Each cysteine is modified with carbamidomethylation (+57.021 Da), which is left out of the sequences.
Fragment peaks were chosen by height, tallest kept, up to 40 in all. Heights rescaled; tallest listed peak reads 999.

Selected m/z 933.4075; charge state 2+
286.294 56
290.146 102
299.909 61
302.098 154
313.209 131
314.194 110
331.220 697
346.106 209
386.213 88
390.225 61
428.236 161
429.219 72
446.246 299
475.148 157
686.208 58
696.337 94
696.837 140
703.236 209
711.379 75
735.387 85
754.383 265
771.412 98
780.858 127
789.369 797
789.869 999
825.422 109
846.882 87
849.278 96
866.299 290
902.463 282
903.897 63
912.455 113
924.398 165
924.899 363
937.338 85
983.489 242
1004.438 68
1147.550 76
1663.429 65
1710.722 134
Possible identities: {"(ac)-MDGENNYASAPLDDRR": 0.99}
Theoretical neutral mass: 1864.8010 Da
Explained intensity: 84%
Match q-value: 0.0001
Protein match: Serine/threonine-protein phosphatase (CTHT_0067500, G0SGT5)
Residues: 1-16
Organism: Chaetomium thermophilum
Precursor neutral mass: 1864.800 Da
Peak identities:
302.098	int. DGE
313.209	y2-H2O
314.194	y2-NH3
331.220	y2
346.106	b3
428.236	y3-H2O
429.219	y3-NH3
446.246	y3
475.148	b4
686.208	b6-NH3
696.337	y12^2
696.837	y12^2 isotope
703.236	b6
754.383	y6-NH3
771.412	y6
780.858	y14-NH3^2
789.369	y14^2
789.869	y14^2 isotope
825.422	y7-NH3
846.882	y15^2
849.278	b7-NH3
866.299	b7
912.455	y8-NH3
924.398	precursor-H2O^2
924.899	precursor-NH3^2
937.338	b8
983.489	y9-NH3

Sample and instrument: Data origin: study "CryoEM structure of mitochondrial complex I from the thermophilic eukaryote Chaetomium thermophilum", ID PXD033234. Origin (species): Thermochaetoides thermophila. Proteins were subjected to digestion with trypsin. Instrument: Orbitrap Fusion Lumos, HCD.